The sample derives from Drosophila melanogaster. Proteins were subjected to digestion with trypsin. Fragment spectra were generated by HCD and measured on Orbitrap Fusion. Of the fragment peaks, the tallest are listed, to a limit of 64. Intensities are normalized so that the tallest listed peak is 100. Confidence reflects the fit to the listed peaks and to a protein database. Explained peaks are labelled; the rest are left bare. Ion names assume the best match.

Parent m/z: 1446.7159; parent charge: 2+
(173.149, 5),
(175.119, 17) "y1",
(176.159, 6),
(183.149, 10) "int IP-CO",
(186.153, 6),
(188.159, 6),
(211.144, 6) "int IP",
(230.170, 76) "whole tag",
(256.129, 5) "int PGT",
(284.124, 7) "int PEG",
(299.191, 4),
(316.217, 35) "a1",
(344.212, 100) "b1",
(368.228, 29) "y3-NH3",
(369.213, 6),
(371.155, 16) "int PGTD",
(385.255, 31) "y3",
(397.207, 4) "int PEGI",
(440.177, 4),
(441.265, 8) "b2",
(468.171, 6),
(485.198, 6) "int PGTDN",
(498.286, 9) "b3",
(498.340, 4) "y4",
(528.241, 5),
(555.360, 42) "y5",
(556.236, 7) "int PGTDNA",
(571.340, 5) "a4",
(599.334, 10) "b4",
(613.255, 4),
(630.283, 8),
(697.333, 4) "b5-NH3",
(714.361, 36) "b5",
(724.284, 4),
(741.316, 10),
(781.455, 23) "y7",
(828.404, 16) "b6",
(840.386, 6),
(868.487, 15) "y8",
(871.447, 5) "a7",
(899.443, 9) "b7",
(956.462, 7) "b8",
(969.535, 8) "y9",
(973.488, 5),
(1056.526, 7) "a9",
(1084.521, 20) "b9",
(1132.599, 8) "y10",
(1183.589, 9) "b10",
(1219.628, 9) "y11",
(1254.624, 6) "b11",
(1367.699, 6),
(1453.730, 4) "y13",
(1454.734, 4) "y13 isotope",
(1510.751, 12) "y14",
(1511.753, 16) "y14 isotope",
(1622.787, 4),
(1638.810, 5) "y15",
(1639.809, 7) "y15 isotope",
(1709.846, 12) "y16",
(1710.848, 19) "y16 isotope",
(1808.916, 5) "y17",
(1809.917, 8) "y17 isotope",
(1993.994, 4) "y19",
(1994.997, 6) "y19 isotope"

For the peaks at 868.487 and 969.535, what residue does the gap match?
A residue mass of 101.048, that of threonine (T), matches the observed gap of 101.048.

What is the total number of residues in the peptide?
It contains 26 residues.

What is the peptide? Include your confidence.
[TMT6plex]-NPGTDNAGQVAQGSFSYTSPEGIPIR
Certainty: confident

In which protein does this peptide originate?
Cuticular protein 49Aa (Cpr49Aa, A8DRW0), residues 66 to 91.

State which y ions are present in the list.
y1, y3, y4, y5, y7, y8, y9, y10, y11, y13, y14, y15, y16, y17 and y19.

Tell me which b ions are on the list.
b1, b2, b3, b4, b5, b6, b7, b8, b9, b10 and b11.

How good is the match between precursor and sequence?
The deviation from the calculated m/z of 1446.7199 is -2.8 ppm.